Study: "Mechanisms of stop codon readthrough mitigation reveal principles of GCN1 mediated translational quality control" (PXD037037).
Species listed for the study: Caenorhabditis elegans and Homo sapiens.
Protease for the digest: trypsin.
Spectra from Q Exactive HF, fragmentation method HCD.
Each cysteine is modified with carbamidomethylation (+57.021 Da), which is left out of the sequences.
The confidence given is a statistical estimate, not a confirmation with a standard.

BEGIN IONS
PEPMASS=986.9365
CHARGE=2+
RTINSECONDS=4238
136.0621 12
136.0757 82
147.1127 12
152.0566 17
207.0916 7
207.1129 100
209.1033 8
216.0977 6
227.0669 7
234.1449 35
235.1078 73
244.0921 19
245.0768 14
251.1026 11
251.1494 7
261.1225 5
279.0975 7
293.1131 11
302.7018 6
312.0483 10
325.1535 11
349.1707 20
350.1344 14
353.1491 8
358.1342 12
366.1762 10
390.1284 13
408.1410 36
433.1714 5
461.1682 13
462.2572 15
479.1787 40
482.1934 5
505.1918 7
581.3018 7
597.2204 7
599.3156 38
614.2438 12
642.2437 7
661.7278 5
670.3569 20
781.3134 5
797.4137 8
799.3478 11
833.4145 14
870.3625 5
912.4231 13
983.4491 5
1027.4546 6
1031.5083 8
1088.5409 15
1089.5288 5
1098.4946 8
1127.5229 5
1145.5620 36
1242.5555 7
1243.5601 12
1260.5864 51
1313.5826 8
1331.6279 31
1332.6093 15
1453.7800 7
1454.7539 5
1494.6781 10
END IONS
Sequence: AYEDYAN(deam)GGPTYAHLDSK
Certainty: 0.98
Calculated monoisotopic mass: 1971.8487 Da | Precursor mass error: +5.0 ppm | Share of listed intensity explained: 78% | Backbone bonds with an ion: 14 of 17 | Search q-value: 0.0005 | Taxon: Caenorhabditis elegans
Ion assignments:
ion	m/z
a2	207.1129
Y immonium	136.0757
b2	235.1078
y12	1260.5864
b4	479.1787
y5	599.3156
int(YED)	408.1410
y11	1145.5620
y2	234.1449
y13	1331.6279
y6	670.3569
y3	349.1707
int(AN(deam)G)	244.0921
y4	462.2572
y10	1088.5409
y7	833.4145
int(ED)	245.0768
int(DYA)	350.1344
b4-H2O	461.1682
int(YED-H2O)	390.1284
a5	614.2438
y12-NH3	1243.5601
y1	147.1127
int(DY-CO)	251.1026
int(YE)	293.1131
int(HLD)	366.1762
y14	1494.6781
y9	1031.5083
int(AH)	209.1033
int(DY)	279.0975
int(HL)	251.1494
int(ED-H2O)	227.0669
y5-H2O	581.3018
b5	642.2437
b16++	870.3625